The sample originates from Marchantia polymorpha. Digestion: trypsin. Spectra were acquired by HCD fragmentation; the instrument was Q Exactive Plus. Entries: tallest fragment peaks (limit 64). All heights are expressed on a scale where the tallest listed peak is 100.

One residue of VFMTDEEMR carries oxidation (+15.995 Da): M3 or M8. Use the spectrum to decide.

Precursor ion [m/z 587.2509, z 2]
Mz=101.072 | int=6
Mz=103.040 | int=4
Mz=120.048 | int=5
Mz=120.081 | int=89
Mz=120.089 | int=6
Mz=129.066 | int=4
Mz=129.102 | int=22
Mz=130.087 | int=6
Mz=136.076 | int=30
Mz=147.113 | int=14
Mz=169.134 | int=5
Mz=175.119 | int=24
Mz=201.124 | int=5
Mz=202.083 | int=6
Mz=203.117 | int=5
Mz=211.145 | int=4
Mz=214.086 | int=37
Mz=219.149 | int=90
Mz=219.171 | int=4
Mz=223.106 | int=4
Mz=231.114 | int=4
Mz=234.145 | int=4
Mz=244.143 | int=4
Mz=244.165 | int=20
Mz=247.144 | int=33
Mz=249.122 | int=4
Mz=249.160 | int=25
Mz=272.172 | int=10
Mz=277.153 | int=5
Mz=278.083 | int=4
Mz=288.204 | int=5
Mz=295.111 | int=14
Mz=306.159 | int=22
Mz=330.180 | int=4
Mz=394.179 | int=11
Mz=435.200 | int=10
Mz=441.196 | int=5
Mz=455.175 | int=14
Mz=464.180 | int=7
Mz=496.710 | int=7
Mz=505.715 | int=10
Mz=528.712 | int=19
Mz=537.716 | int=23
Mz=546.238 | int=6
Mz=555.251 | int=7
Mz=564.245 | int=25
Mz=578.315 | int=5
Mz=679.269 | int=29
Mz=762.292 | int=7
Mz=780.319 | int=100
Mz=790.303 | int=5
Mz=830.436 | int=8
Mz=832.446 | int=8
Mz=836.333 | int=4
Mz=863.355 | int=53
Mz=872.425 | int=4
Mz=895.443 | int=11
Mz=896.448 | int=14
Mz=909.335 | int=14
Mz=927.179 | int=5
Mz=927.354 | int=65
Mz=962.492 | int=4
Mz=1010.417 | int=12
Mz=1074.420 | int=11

The peptide is VFM[Oxidation]TDEEMR; the site is M3. y_4 at 564.245, y_5 at 679.269 and y_6 at 780.319 will fit M3 but will not fit M8.

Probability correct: 99%
Annotation: 120.081 Imm-F, 175.119 y_1, 219.149 a_2, 247.144 b_2, 295.111 int. FM[Oxidation], 306.159 y_2, 330.180 b_3-CH4SO, 394.179 b_3, 435.200 y_3, 455.175 y_7-H2O++, 464.180 y_7++, 505.715 y_8-CH4SO++, 528.712 y_8-H2O++, 537.716 y_8++, 546.238 y_4-H2O, 555.251 parent-CH4SO++, 564.245 y_4, 679.269 y_5, 780.319 y_6, 863.355 y_7-CH4SO, 909.335 y_7-H2O, 927.354 y_7, 1010.417 y_8-CH4SO, 1074.420 y_8